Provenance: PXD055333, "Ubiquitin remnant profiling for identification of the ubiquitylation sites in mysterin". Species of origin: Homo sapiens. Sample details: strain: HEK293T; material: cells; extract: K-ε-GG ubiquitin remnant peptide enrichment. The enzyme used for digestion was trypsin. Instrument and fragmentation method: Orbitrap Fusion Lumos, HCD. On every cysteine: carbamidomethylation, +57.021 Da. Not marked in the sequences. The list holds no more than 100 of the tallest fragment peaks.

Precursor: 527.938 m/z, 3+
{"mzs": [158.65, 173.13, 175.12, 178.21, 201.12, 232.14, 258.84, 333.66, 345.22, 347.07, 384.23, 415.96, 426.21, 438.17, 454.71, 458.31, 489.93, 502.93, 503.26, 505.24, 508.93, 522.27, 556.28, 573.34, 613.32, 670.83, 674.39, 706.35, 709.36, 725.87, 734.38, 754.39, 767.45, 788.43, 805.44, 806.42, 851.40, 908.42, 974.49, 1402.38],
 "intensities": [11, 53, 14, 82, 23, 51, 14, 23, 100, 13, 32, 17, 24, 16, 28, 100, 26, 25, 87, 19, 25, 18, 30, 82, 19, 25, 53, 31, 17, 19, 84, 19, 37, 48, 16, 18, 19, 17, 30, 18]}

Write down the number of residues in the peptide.
The peptide has 13 residues.

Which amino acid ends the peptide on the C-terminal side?
R, that is, arginine.

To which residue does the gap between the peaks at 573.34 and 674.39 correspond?
The two peaks differ by 101.05; this matches threonine (T), residue mass 101.05.

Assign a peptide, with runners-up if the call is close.
- K[+114.0429]DLHDANTDLIGR (confidence 99%)

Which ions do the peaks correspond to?
175.12: y1, 232.14: y2, 345.22: y3, 454.71: b7^2+, 458.31: y4, 505.24: b8^2+, 522.27: precursor-NH3^3+, 556.28: y10^2+, 573.34: y5, 674.39: y6, 788.43: y7, 908.42: b7, 974.49: y9

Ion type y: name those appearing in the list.
y1, y2, y3, y4, y5, y6, y7, y9 and y10.